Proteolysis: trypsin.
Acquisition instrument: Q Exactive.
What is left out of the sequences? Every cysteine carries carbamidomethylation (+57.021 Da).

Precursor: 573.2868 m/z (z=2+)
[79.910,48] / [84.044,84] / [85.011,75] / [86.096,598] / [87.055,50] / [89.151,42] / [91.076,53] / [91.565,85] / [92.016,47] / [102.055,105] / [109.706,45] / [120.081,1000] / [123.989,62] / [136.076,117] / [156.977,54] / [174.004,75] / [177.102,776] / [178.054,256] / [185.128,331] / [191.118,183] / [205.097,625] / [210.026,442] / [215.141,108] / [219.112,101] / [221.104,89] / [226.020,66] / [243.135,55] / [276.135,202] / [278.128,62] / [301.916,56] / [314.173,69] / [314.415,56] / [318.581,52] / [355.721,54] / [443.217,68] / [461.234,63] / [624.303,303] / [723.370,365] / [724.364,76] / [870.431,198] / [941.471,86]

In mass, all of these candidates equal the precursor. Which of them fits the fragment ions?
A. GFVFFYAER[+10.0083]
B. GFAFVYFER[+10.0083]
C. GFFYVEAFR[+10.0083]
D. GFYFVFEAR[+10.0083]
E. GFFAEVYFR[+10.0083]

Option B.

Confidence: high
Labelled peaks: imm. E-H2O = 84.044; imm. E = 102.055; imm. F = 120.081; imm. Y = 136.076; a_2 = 177.102; y_1 = 185.128; int FA-CO = 191.118; b_2 = 205.097; int FA = 219.112; b_3 = 276.135; y_2 = 314.173; y_3 = 461.234; y_4 = 624.303; y_5 = 723.370; y_6 = 870.431; y_7 = 941.471